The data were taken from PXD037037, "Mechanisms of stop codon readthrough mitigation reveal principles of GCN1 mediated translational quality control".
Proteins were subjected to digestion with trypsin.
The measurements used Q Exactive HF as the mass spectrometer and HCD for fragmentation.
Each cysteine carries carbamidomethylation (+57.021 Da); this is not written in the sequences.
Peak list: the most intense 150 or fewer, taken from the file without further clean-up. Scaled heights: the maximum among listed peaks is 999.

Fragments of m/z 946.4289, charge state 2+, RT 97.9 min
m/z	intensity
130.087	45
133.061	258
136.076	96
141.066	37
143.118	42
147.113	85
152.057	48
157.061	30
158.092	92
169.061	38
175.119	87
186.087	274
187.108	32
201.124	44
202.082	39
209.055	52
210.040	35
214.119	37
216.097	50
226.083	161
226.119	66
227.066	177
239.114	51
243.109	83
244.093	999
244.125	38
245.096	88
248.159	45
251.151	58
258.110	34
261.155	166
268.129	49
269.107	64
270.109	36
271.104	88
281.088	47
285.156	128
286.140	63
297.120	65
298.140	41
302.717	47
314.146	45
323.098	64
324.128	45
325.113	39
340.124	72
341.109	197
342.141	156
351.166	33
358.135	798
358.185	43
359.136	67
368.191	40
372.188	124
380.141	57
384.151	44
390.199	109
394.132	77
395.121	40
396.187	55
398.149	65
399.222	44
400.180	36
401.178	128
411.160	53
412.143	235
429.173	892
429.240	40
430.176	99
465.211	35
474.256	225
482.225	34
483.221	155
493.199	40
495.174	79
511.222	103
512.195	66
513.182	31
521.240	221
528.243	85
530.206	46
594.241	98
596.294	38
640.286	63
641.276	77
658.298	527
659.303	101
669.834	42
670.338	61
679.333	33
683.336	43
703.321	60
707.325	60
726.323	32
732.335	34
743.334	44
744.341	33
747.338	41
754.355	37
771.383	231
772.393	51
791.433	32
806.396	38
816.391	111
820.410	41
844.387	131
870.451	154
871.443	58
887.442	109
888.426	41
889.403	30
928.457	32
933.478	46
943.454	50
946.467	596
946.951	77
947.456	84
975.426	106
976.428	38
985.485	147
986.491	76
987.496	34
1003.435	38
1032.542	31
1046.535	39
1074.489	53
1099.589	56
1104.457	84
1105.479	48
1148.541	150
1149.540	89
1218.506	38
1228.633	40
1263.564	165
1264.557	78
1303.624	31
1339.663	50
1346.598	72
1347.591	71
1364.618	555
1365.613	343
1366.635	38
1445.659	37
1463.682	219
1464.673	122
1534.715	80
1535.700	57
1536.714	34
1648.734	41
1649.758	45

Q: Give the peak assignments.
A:
130.087,y1-NH3
136.076,imm. Y
147.113,y1
158.092,int NA-CO
186.087,int NA
201.124,int VT
216.097,a2
226.083,b2-H2O
227.066,b2-NH3
243.109,int QN
244.093,b2
245.096,b2 13C
251.151,int LH
261.155,y2
269.107,int HM
285.156,int NAV
314.146,int QNA
340.124,b3-H2O
341.109,b3-NH3
358.135,b3
359.136,b3 13C
372.188,y3-H2O
380.141,int HME-H2O
390.199,y3
398.149,int HME
401.178,a4
411.160,b4-H2O
412.143,b4-NH3
429.173,b4
430.176,b4 13C
495.174,int TDYD
512.195,int HMEN
521.240,y4
528.243,b5
640.286,y5-H2O
641.276,y5-NH3
658.298,y5
659.303,y5 13C
754.355,y6-NH3
771.383,y6
772.393,y6 13C
870.451,y7
985.485,y8
986.491,y8 13C
987.496,y8 13C2
1104.457,b10-NH3
1148.541,y9
1149.540,y9 13C
1263.564,y10
1264.557,y10 13C
1346.598,y11-H2O
1347.591,y11-H2O 13C
1364.618,y11
1365.613,y11 13C
1463.682,y12
1464.673,y12 13C
1534.715,y13

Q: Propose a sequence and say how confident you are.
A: DQNAVTDYDVLHMENK
Probability correct: 0.99

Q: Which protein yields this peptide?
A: Moesin/ezrin/radixin homolog 1 (erm-1, G5EGU8, Caenorhabditis elegans), residues 523 to 538.

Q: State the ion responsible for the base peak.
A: m/z 244.093: b2, the first 2 residues (DQ), charge 1+.